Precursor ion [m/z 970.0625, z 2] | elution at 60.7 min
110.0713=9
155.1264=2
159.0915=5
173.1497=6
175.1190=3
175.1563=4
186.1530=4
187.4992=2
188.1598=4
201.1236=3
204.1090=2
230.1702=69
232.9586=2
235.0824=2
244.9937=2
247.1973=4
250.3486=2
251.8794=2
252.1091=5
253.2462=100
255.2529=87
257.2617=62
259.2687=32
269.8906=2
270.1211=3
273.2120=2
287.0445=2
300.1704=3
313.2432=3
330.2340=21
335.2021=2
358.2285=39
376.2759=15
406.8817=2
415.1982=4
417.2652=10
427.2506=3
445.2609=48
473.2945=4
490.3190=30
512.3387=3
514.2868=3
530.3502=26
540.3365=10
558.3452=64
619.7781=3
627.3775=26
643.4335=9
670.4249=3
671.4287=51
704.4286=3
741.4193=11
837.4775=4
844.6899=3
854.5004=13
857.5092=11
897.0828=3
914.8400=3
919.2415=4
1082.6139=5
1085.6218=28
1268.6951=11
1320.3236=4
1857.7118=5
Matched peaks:
m/z 230.1702: tag ion
m/z 558.3452: b3
m/z 671.4287: b4
m/z 445.2609: b2
m/z 358.2285: b1
m/z 490.3190: y2
m/z 1085.6218: b7
m/z 627.3775: y3
m/z 530.3502: a3
m/z 330.2340: a1
m/z 376.2759: y1
m/z 854.5004: y5
m/z 1268.6951: y8
m/z 741.4193: y4
m/z 857.5092: b5
m/z 540.3365: b3-H2O
m/z 417.2652: a2
m/z 110.0713: imm H
m/z 643.4335: a4
m/z 159.0915: imm W
m/z 1082.6139: y7
m/z 252.1091: internal NH
m/z 415.1982: internal WLD
m/z 473.2945: y2-NH3
m/z 837.4775: y5-NH3
m/z 300.1704: internal IW
m/z 201.1236: internal SL
m/z 427.2506: b2-H2O
Possible sequences:
1. (tmt)-QSLIWLDLNHNK(tmt) (confidence 99%)
Modifications: a TMT 6/10/11-plex tag on the N-terminus and a TMT 6/10/11-plex tag on K12; Matched intensity: 59%; Stretches of unproven order: L6-D7

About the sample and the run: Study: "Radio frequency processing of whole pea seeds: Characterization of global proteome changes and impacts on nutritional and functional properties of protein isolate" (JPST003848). The sample analysed here came from Lathyrus oleraceus subsp. oleraceus. Sample details: material: seed protein isolate. The peptides result from digestion with trypsin. The mass spectrometer was Q Exactive.